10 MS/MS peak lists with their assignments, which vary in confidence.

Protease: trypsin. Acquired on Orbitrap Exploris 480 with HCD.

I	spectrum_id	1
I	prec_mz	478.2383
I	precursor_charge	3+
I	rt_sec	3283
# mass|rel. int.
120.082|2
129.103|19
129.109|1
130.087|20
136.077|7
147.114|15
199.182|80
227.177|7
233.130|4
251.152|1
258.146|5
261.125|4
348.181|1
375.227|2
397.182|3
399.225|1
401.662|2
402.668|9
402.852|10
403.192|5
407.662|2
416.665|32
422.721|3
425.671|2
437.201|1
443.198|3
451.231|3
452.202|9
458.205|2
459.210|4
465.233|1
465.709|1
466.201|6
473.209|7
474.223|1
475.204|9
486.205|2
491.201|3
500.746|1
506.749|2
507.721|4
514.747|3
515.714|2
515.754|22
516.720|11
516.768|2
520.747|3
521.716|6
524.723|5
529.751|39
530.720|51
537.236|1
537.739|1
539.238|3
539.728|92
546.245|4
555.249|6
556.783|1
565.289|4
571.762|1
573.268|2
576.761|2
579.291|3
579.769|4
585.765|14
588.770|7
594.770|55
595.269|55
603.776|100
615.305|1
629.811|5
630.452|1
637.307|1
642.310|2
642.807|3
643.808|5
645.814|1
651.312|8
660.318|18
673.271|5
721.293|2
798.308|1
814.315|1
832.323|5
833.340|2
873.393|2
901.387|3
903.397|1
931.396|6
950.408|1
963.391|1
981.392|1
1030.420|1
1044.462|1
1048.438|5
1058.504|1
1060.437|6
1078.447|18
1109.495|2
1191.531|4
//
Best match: IIPYLSFGEVEK with a calcium ion in place of two protons (+37.947 Da); the site is not settled, probability 0.90
Assigned peaks: 147.114 [y1], 375.227 [y3], 833.340 [y7], 1109.495 [y9], 555.249 [y9 2+], 603.776 [y10 2+], 402.852 [y10 3+], 660.318 [y11 2+], 227.177 [b2], 1058.504 [b9], 129.103 [y1-H2O], 130.087 [y1-NH3], 258.146 [y2-H2O], 546.245 [y9-H2O 2+], 594.770 [y10-H2O 2+], 651.312 [y11-H2O 2+], 199.182 [a2], 233.130 [int(PY-CO)], 261.125 [int(PY)], 120.082 [imm(F)], 136.077 [imm(Y)], 595.269 [y10-H2O 2+ 13C]

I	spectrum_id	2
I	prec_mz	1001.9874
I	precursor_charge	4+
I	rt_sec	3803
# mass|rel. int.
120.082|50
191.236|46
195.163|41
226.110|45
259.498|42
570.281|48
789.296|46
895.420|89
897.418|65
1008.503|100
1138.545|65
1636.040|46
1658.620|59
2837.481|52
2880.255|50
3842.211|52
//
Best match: IRHQNDMLMSNVNQINLNQTNQFLELSNMMTGVR picked at isotope +1, probability 0.10; IRHQNDMLMSNVN(deam)QINLNQTNQFLELSNMMTGVR, probability 0.10; IRHQNDMLMSNVNQIN(deam)LNQTNQFLELSNMMTGVR, probability 0.10; IRHQNDMLMSNVNQINLNQTN(deam)QFLELSNMMTGVR, probability 0.05; something else, probability 0.65
A deamidated peptide is hard to tell from a heavier isotope of the unmodified one.
Assigned peaks, assuming the first: 895.420 [b7], 1008.503 [b8], 570.281 [b9 2+], 120.082 [imm(F)]

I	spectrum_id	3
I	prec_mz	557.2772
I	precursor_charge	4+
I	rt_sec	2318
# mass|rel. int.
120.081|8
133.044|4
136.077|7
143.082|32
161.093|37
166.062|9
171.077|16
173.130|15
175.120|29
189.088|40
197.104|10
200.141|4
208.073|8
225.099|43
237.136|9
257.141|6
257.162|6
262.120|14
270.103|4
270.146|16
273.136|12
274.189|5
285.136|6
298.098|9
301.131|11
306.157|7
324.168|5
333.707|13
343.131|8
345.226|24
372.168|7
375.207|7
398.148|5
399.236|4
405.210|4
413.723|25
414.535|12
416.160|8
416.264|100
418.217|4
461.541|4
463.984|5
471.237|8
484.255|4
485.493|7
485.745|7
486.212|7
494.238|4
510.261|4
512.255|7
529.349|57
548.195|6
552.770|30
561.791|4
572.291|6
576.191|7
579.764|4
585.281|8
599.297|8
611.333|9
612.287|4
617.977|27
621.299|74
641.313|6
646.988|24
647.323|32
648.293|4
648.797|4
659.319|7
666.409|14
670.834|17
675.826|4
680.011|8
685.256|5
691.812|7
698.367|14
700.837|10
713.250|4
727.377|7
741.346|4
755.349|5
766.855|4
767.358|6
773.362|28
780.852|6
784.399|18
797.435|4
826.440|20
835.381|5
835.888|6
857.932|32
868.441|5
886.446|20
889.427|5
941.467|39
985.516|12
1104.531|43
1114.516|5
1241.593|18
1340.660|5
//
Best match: STVSHFNIVHYDC(cam)HLAAVR, probability 0.99
PTMs: carbamidomethylation on C13
Calculated mass: 2225.0800 Da
Mass error: -0.1 ppm
Assigned peaks: 175.120 [y1], 274.189 [y2], 345.226 [y3], 416.264 [y4], 529.349 [y5], 666.409 [y6], 333.707 [y6 2+], 826.440 [y7], 413.723 [y7 2+], 941.467 [y8], 471.237 [y8 2+], 1104.531 [y9], 552.770 [y9 2+], 1241.593 [y10], 621.299 [y10 2+], 414.535 [y10 3+], 1340.660 [y11], 670.834 [y11 2+], 727.377 [y12 2+], 784.399 [y13 2+], 857.932 [y14 2+], 572.291 [y14 3+], 617.977 [y15 3+], 646.988 [y16 3+], 485.493 [y16 4+], 680.011 [y17 3+], 510.261 [y17 4+], 189.088 [b2], 659.319 [b6], 773.362 [b7], 886.446 [b8], 985.516 [b9], 561.791 [b10 2+], 700.837 [b12 2+], 780.852 [b13 2+], 257.162 [y2-NH3], 399.236 [y4-NH3], 405.210 [y7-NH3 2+], 171.077 [b2-H2O], 270.146 [b3-H2O], 494.238 [b5-H2O], 641.313 [b6-H2O], 755.349 [b7-H2O], 868.441 [b8-H2O], 484.255 [b9-H2O 2+], 161.093 [a2], 143.082 [int(AA)], 197.104 [int(SH-CO)], 225.099 [int(SH)], 237.136 [int(VH)], 257.141 [int(HF-CO)], 262.120 [int(FN)], 270.103 [int(C(cam)H-CO)], 273.136 [int(HY-CO)], 285.136 [int(HF)], 298.098 [int(C(cam)H)], 301.131 [int(HY)], 306.157 [int(VSH-H2O)], 324.168 [int(VSH)], 372.168 [int(SHF)], 375.207 [int(FNI)], 416.160 [int(HYD)], 486.212 [int(SHFN)], 576.191 [int(HYDC(cam))], 120.081 [imm(F)], 133.044 [imm(C(cam))], 136.077 [imm(Y)], 485.745 [y16 4+ 13C], 647.323 [y16 3+ 13C]

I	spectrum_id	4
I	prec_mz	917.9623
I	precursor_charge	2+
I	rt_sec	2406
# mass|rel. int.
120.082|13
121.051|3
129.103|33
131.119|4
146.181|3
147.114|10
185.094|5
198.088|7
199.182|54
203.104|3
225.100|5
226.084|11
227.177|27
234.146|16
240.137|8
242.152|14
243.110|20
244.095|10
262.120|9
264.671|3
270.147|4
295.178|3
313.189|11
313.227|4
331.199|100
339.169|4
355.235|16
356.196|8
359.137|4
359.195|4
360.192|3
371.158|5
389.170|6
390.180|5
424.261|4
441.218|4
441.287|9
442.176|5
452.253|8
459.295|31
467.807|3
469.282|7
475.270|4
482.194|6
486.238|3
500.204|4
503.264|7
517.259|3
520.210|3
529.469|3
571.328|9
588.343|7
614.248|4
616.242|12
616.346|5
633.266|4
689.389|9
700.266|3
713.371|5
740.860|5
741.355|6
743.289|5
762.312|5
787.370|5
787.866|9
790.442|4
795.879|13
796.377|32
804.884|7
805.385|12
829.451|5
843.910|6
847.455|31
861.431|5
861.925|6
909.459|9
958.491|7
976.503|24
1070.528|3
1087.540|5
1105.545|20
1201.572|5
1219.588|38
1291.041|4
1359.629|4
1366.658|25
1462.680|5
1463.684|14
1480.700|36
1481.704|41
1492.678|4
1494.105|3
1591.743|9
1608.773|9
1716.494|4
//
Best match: LLQNFNEEGTTEKPSK, probability 0.99
PTMs: none
Calculated mass: 1833.9109 Da
Mass error: -0.4 ppm
Assigned peaks: 147.114 [y1], 234.146 [y2], 331.199 [y3], 459.295 [y4], 588.343 [y5], 689.389 [y6], 790.442 [y7], 847.455 [y8], 976.503 [y9], 1105.545 [y10], 1219.588 [y11], 1366.658 [y12], 1480.700 [y13], 740.860 [y13 2+], 1608.773 [y14], 804.884 [y14 2+], 861.431 [y15 2+], 227.177 [b2], 355.235 [b3], 469.282 [b4], 616.346 [b5], 129.103 [y1-H2O], 313.189 [y3-H2O], 441.287 [y4-H2O], 829.451 [y8-H2O], 958.491 [y9-H2O], 1087.540 [y10-H2O], 1201.572 [y11-H2O], 1462.680 [y13-H2O], 1463.684 [y13-NH3], 1591.743 [y14-NH3], 795.879 [y14-H2O 2+], 796.377 [y14-NH3 2+], 452.253 [b4-NH3], 713.371 [b6-NH3], 1359.629 [b12-NH3], 199.182 [a2], 909.459 [precursor-NH3 2+], 185.094 [int(PS)], 203.104 [int(TT)], 226.084 [int(NE-H2O)], 242.152 [int(LQ)], 243.110 [int(QN)], 244.095 [int(NE)], 262.120 [int(NF)], 356.196 [int(LQN)], 359.195 [int(TEK)], 389.170 [int(EGTT)], 390.180 [int(QNF)], 503.264 [int(LQNF)], 520.210 [int(FNEE)], 120.082 [imm(F)], 741.355 [y13 2+ 13C], 805.385 [y14 2+ 13C], 1481.704 [y13 13C]

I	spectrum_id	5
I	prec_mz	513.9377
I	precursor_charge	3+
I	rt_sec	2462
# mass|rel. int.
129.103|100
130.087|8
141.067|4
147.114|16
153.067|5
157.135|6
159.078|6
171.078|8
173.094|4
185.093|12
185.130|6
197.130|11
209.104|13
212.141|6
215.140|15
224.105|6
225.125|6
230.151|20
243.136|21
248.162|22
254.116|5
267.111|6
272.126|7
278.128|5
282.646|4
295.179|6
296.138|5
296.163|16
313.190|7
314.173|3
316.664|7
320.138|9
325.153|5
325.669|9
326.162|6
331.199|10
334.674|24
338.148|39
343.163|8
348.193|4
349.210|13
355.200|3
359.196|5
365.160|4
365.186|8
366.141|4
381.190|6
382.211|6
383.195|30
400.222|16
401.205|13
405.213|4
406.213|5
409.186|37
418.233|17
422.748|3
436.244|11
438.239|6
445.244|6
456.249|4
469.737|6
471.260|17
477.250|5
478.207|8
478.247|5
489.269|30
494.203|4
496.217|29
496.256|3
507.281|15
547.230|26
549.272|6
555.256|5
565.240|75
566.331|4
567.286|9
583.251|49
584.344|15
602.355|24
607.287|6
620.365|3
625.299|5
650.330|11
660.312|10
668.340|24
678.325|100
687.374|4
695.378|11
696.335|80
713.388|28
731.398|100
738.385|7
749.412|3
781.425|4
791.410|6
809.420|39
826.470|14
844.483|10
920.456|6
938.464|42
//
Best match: no confident match

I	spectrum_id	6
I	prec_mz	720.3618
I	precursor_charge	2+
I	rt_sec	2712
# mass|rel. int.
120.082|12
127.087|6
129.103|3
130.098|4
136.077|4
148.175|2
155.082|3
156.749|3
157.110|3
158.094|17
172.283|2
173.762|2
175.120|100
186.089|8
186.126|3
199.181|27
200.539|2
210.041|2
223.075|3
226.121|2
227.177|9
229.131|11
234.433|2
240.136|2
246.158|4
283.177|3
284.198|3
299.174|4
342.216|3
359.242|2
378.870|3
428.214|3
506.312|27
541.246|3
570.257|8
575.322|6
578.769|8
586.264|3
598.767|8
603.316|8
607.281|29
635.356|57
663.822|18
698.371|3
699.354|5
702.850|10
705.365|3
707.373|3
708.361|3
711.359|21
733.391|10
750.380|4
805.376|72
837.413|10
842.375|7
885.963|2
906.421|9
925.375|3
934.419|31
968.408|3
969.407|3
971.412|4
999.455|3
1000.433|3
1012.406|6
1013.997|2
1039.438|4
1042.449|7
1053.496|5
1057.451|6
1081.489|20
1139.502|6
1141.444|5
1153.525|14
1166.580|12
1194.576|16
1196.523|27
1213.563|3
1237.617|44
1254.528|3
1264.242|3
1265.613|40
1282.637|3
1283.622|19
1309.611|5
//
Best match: ILGPAESDEFLAR and a sodium ion in place of a proton (+21.982 Da), position not fixed by the fragments, probability 0.90
Assigned peaks: 175.120 [y1], 246.158 [y2], 359.242 [y3], 506.312 [y4], 635.356 [y5], 750.380 [y6], 837.413 [y7], 578.769 [y10 2+], 1213.563 [y11], 607.281 [y11 2+], 663.822 [y12 2+], 227.177 [b2], 284.198 [b3], 603.316 [b6], 805.376 [b8], 934.419 [b9], 1081.489 [b10], 1194.576 [b11], 1265.613 [b12], 157.110 [y1-H2O], 158.094 [y1-NH3], 229.131 [y2-NH3], 342.216 [y3-NH3], 971.412 [y8-NH3], 1042.449 [y9-NH3], 1139.502 [y10-NH3], 570.257 [y10-NH3 2+], 1196.523 [y11-NH3], 598.767 [y11-NH3 2+], 1309.611 [y12-NH3], 199.181 [a2], 575.322 [a6], 906.421 [a9], 1053.496 [a10], 1166.580 [a11], 1237.617 [a12], 711.359 [precursor-H2O 2+], 127.087 [int(GP-CO)], 155.082 [int(GP)], 226.121 [int(GPA)], 120.082 [imm(F)]

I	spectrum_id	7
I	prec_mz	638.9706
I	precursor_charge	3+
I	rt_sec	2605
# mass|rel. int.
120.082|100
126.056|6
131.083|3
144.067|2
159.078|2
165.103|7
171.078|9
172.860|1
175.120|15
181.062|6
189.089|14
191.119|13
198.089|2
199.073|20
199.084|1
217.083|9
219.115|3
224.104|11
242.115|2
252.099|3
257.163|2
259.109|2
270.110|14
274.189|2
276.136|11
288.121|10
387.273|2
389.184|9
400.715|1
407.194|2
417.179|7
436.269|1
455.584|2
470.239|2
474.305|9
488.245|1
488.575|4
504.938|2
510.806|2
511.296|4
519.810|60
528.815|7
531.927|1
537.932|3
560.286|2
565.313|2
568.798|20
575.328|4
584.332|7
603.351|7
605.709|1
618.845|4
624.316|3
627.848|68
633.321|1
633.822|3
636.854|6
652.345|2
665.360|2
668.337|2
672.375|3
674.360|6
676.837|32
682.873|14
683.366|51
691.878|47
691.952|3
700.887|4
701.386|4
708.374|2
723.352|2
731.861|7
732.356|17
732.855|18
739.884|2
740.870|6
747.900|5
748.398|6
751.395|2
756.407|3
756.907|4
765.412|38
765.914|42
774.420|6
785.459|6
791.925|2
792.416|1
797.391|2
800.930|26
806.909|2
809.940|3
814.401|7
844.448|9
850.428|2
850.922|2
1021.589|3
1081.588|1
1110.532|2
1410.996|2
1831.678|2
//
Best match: ESAFQSEPRIS(ph)ESLVR, probability 0.98
PTMs: phosphorylation on S11
Calculated mass: 1913.8884 Da
Mass error: +0.8 ppm
Assigned peaks: 175.120 [y1], 274.189 [y2], 387.273 [y3], 474.305 [y4], 603.351 [y5], 568.798 [y9 2+], 633.321 [y10 2+], 676.837 [y11 2+], 740.870 [y12 2+], 814.401 [y13 2+], 217.083 [b2], 288.121 [b3], 257.163 [y2-NH3], 672.375 [y6-H3PO4], 785.459 [y7-H3PO4], 519.810 [y9-H3PO4 2+], 560.286 [y9-NH3 2+], 584.332 [y10-H3PO4 2+], 624.316 [y10-H2O 2+], 627.848 [y11-H3PO4 2+], 691.878 [y12-H3PO4 2+], 731.861 [y12-H2O 2+], 732.356 [y12-NH3 2+], 765.412 [y13-H3PO4 2+], 800.930 [y14-H3PO4 2+], 844.448 [y15-H3PO4 2+], 199.073 [b2-H2O], 270.110 [b3-H2O], 417.179 [b4-H2O], 189.089 [a2], 131.083 [int(SA-CO)], 159.078 [int(SA)], 191.119 [int(AF-CO)], 219.115 [int(AF)], 276.136 [int(FQ)], 470.239 [int(SEPR)], 120.082 [imm(F)], 732.855 [y12-NH3 2+ 13C], 765.914 [y13-H3PO4 2+ 13C]

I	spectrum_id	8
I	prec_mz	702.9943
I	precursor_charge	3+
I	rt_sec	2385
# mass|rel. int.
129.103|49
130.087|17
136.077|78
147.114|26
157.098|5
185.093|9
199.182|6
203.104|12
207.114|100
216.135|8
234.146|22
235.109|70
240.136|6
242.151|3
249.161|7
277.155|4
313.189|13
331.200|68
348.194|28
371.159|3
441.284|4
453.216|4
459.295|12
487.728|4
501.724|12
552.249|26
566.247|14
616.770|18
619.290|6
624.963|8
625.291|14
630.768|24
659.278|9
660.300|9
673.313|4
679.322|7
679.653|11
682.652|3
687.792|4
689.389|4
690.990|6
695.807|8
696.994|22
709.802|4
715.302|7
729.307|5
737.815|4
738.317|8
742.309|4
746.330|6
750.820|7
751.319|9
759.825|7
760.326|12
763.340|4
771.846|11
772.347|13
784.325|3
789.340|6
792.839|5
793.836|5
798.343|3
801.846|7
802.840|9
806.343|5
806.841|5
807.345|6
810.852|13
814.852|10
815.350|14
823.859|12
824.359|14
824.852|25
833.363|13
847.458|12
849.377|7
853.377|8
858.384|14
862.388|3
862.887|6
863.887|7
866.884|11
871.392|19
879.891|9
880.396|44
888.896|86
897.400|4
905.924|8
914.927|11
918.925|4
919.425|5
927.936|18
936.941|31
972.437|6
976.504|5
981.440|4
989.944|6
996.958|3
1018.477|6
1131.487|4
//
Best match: AYLLQNFNEEGTTEKPSK plus a calcium ion in place of two protons (+37.947 Da), site not determined, probability 0.90
Assigned peaks: 147.114 [y1], 234.146 [y2], 331.200 [y3], 459.295 [y4], 689.389 [y6], 847.458 [y8], 976.504 [y9], 759.825 [y13 2+], 823.859 [y14 2+], 880.396 [y15 2+], 936.941 [y16 2+], 624.963 [y16 3+], 1018.477 [y17 2+], 679.322 [y17 3+], 235.109 [b2], 348.194 [b3], 1131.487 [b9], 888.896 [b15 2+], 129.103 [y1-H2O], 130.087 [y1-NH3], 216.135 [y2-H2O], 313.189 [y3-H2O], 157.098 [y3-H2O 2+], 441.284 [y4-H2O], 750.820 [y13-H2O 2+], 751.319 [y13-NH3 2+], 814.852 [y14-H2O 2+], 815.350 [y14-NH3 2+], 871.392 [y15-H2O 2+], 927.936 [y16-H2O 2+], 879.891 [b15-H2O 2+], 207.114 [a2], 696.994 [precursor-H2O 3+], 185.093 [int(PS)], 203.104 [int(TT)], 242.151 [int(LQ)], 249.161 [int(YL-CO)], 277.155 [int(YL)], 136.077 [imm(Y)], 679.653 [y17 3+ 13C], 760.326 [y13 2+ 13C], 824.359 [y14 2+ 13C]

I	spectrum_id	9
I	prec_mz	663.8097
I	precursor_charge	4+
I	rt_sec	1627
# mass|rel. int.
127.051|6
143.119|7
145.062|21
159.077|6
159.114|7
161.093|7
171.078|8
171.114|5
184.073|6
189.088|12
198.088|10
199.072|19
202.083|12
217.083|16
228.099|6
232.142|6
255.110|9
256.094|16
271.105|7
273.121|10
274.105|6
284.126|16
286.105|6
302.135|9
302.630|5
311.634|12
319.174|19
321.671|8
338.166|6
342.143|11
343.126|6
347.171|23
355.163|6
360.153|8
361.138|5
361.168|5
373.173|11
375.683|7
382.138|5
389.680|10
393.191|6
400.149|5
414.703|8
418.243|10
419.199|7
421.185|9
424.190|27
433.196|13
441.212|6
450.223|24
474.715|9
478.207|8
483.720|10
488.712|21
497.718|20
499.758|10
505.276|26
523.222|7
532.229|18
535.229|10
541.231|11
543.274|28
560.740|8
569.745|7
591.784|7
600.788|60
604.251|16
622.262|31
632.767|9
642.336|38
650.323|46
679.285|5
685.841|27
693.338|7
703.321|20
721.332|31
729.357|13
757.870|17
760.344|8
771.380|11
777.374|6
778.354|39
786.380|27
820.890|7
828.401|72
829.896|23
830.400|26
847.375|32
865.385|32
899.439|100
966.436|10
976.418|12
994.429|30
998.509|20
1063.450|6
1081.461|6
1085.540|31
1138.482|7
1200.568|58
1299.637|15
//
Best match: PADHGGSVGSESGGSAVDSVAGEHSVSGR, probability 0.90
PTMs: none
Calculated mass: 2651.1808 Da
Mass error: +10.9 ppm
Assigned peaks: 232.142 [y2], 319.174 [y3], 418.243 [y4], 505.276 [y5], 642.336 [y6], 321.671 [y6 2+], 771.380 [y7], 828.401 [y8], 414.703 [y8 2+], 899.439 [y9], 450.223 [y9 2+], 998.509 [y10], 499.758 [y10 2+], 1085.540 [y11], 543.274 [y11 2+], 1200.568 [y12], 600.788 [y12 2+], 1299.637 [y13], 650.323 [y13 2+], 685.841 [y14 2+], 729.357 [y15 2+], 757.870 [y16 2+], 786.380 [y17 2+], 829.896 [y18 2+], 966.436 [y21 2+], 284.126 [b3], 421.185 [b4], 478.207 [b5], 535.229 [b6], 622.262 [b7], 311.634 [b7 2+], 721.332 [b8], 361.168 [b8 2+], 778.354 [b9], 389.680 [b9 2+], 865.385 [b10], 433.196 [b10 2+], 994.429 [b11], 497.718 [b11 2+], 1081.461 [b12], 541.231 [b12 2+], 1138.482 [b13], 569.745 [b13 2+], 591.784 [y12-H2O 2+], 777.374 [y17-H2O 2+], 820.890 [y18-H2O 2+], 604.251 [b7-H2O], 302.630 [b7-H2O 2+], 703.321 [b8-H2O], 760.344 [b9-H2O], 847.375 [b10-H2O], 424.190 [b10-H2O 2+], 976.418 [b11-H2O], 488.712 [b11-H2O 2+], 1063.450 [b12-H2O], 532.229 [b12-H2O 2+], 560.740 [b13-H2O 2+], 632.767 [b15-H2O 2+], 393.191 [a4], 693.338 [a8], 127.051 [int(GS-H2O)], 143.119 [int(AV-CO)], 145.062 [int(GS)], 159.077 [int(SA)], 171.114 [int(AV)], 184.073 [int(GGS-H2O)], 189.088 [int(SE-CO)], 199.072 [int(SE-H2O)], 202.083 [int(GGS)], 217.083 [int(SE)], 256.094 [int(GSE-H2O)], 273.121 [int(GGSA)], 274.105 [int(GSE)], 302.135 [int(VDS)], 361.138 [int(GSES)], 373.173 [int(VGSE)], 830.400 [y18 2+ 13C]

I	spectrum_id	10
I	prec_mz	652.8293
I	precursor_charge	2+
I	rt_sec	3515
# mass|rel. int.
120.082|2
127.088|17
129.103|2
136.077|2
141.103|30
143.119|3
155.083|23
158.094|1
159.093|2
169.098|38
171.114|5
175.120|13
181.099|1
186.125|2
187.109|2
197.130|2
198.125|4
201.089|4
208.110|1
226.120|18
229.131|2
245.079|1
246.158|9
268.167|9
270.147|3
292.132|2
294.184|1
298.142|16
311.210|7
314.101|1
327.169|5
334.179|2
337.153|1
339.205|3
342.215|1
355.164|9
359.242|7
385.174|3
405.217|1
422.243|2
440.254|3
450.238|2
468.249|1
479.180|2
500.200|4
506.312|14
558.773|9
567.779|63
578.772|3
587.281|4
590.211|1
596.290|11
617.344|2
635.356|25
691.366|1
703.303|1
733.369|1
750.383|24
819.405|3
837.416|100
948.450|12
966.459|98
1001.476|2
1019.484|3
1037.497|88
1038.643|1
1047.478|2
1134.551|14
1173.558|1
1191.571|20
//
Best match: LGPAESDEFLAR, probability 0.99
PTMs: none
Calculated mass: 1303.6408 Da
Mass error: +2.5 ppm
Assigned peaks: 175.120 [y1], 246.158 [y2], 359.242 [y3], 506.312 [y4], 635.356 [y5], 750.383 [y6], 837.416 [y7], 966.459 [y8], 1037.497 [y9], 1134.551 [y10], 567.779 [y10 2+], 1191.571 [y11], 596.290 [y11 2+], 171.114 [b2], 268.167 [b3], 339.205 [b4], 468.249 [b5], 158.094 [y1-NH3], 229.131 [y2-NH3], 342.215 [y3-NH3], 617.344 [y5-H2O], 819.405 [y7-H2O], 948.450 [y8-H2O], 1019.484 [y9-H2O], 558.773 [y10-H2O 2+], 1173.558 [y11-H2O], 587.281 [y11-H2O 2+], 450.238 [b5-H2O], 143.119 [a2], 311.210 [a4], 440.254 [a5], 127.088 [int(GP-CO)], 141.103 [int(PA-CO)], 155.083 [int(GP)], 169.098 [int(PA)], 201.089 [int(AE)], 226.120 [int(GPA)], 245.079 [int(DE)], 298.142 [int(PAE)], 355.164 [int(GPAE)], 385.174 [int(PAES)], 479.180 [int(SDEF)], 500.200 [int(PAESD)], 120.082 [imm(F)]